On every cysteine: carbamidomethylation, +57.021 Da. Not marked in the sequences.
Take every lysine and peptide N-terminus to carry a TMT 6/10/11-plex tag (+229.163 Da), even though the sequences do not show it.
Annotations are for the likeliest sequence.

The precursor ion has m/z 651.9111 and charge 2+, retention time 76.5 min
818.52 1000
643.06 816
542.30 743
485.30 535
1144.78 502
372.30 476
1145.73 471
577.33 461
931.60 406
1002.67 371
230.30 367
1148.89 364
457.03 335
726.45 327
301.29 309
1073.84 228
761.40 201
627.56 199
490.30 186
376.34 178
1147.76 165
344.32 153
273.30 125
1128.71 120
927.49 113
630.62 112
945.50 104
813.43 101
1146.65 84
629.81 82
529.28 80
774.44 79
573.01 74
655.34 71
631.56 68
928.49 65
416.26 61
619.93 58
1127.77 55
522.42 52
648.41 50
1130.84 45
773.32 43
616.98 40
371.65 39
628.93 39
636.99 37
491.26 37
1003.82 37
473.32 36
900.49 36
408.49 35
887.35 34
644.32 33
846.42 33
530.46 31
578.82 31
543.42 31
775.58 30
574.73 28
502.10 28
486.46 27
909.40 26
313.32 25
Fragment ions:
ion	m/z
y1 +K	376.34
y2 +N	490.30
y3 +S	577.33
y4 +A	648.41
y5 +I	761.40
y6 +G	818.52
y7 +L	931.60
y8 +A	1002.67
b1 +A	301.29
b2 +A	372.30
b3 +L	485.30
b4 +G	542.30
b5 +I	655.34
b6 +A	726.45
b7 +S	813.43
b8 +N	927.49
y2-NH3	473.32
a1	273.30
a2	344.32
precursor-H2O²⁺	643.06
b3 iso1	486.46
y2 iso1	491.26
b4 iso1	543.42
b8 iso1	928.49
y8 iso1	1003.82
Ranking:
1. AALGIASNK (99%)
Precursor mass error: +0.3 ppm; Explained intensity: 62%; Cleavages seen: 8 of 8; Residues whose order the peaks leave open: none

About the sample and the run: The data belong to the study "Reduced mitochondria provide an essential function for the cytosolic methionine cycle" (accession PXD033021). Sample from Paratrimastix pyriformis. Proteolysis was carried out with trypsin. Measured on Orbitrap Fusion (CID). Expect fragment mass errors of up to 0.5 m/z.